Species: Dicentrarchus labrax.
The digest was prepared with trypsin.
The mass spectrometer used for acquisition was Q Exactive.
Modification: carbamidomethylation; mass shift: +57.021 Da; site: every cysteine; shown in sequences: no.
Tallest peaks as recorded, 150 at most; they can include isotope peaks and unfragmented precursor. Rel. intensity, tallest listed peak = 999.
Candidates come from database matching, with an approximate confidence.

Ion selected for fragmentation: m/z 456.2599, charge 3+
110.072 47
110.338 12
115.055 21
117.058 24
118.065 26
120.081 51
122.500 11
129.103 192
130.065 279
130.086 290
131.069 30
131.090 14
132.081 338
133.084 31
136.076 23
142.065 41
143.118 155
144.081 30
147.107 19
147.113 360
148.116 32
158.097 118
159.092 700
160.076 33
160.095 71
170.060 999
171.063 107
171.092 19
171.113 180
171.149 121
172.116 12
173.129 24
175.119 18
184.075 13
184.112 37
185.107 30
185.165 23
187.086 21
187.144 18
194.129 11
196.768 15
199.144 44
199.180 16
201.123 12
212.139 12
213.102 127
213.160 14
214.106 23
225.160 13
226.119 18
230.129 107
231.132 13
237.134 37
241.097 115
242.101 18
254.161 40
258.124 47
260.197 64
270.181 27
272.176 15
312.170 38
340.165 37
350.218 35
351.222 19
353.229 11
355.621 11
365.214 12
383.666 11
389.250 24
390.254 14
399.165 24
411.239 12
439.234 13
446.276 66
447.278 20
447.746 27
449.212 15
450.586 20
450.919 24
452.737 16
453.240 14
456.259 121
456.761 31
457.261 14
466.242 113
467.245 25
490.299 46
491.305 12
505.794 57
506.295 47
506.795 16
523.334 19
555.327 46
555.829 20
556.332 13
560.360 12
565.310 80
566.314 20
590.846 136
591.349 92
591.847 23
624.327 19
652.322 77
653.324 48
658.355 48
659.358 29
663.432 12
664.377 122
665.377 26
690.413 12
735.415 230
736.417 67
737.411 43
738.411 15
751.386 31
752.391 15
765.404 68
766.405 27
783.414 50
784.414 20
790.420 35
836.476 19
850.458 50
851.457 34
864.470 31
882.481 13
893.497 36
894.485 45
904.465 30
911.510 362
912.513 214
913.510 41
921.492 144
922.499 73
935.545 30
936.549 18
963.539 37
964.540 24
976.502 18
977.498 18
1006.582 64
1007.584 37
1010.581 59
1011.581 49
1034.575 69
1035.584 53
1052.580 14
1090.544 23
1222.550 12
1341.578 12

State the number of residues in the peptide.
It has 11 residues.

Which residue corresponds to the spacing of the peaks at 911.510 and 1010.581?
The two peaks differ by 99.071; this matches valine (V), residue mass 99.068.

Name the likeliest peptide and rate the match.
WAVVPRPDWLK
Assignment confidence: 99%

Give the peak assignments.
ion	m/z
y1-H2O	129.103
y1-NH3	130.086
y1-NH3 iso1	131.090
y1	147.113
y1 iso1	148.116
Imm-W	159.092
Imm-W iso1	160.095
a2	230.129
a2 iso1	231.132
b2	258.124
y2	260.197
internal-AVV	270.181
internal-VPR	353.229
internal-PDW	399.165
y3	446.276
y3 iso1	447.278
y7-NH3++	447.746
precursor-NH3+++	450.586
precursor-NH3+++ iso1	450.919
b8-NH3++	452.737
b8-NH3++ iso1	453.240
precursor+++	456.259
internal-PRPD	466.242
internal-PRPD iso1	467.245
y8++	505.794
y8++ iso1	506.295
y8++ iso2	506.795
y9++	555.327
y9++ iso1	555.829
y9++ iso2	556.332
y10++	590.846
y10++ iso1	591.349
y10++ iso2	591.847
internal-PRPDW	652.322
internal-PRPDW iso1	653.324
y5	658.355
y5 iso1	659.358
internal-PRPDWL	765.404
internal-PRPDWL iso1	766.405
y7-H2O	893.497
y7-NH3	894.485
b8-NH3	904.465
y7	911.510
y7 iso1	912.513
y7 iso2	913.510
b8	921.492
b8 iso1	922.499
y8	1010.581
y8 iso1	1011.581
b9-NH3	1090.544

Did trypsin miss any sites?
None were missed.

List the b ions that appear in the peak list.
b2 and b8.